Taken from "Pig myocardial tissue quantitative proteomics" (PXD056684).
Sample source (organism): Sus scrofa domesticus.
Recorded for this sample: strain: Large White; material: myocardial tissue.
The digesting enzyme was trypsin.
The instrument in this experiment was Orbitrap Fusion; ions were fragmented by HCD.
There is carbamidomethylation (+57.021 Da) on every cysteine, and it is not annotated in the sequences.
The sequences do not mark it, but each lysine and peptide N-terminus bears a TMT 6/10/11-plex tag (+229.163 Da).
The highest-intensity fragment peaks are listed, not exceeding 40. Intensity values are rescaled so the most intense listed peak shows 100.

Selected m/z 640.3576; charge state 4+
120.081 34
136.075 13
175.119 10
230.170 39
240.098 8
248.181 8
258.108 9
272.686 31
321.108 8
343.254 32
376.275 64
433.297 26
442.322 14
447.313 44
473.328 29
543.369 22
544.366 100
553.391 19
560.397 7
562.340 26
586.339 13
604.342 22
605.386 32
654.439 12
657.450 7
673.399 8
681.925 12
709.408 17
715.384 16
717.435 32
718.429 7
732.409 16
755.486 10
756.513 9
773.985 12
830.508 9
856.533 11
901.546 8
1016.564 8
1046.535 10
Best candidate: LPLTTTCQQQMQELLPAK (prob. 99%)
Mods: only the fixed ones
Molecular formula: C106[13C]8H194N26[15N]2O33S2
Calculated mass: 2557.4014 Da
Error: -0.0 ppm
Share of listed intensity explained: 48%
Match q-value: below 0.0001
Precursor neutral mass: 2557.401 Da
Residues the ladder does not order: P2-L3, Q8-L14
Fragment matches:
120.081 34 none
136.075 13 none
175.119 10 none
230.170 39 intact tag
240.098 8 QE-H2O internal
248.181 8 none
258.108 9 QE internal
272.686 31 y3++
321.108 8 none
343.254 32 b1
376.275 64 y1
433.297 26 none
442.322 14 none
447.313 44 y2
473.328 29 none
543.369 22 none
544.366 100 y3
553.391 19 b3
560.397 7 none
562.340 26 none
586.339 13 none
604.342 22 none
605.386 32 none
654.439 12 b4
657.450 7 y4
673.399 8 none
681.925 12 none
709.408 17 none
715.384 16 none
717.435 32 none
718.429 7 none
732.409 16 none
755.486 10 b5
756.513 9 none
773.985 12 none
830.508 9 none
856.533 11 b6
901.546 8 none
1016.564 8 b7
1046.535 10 none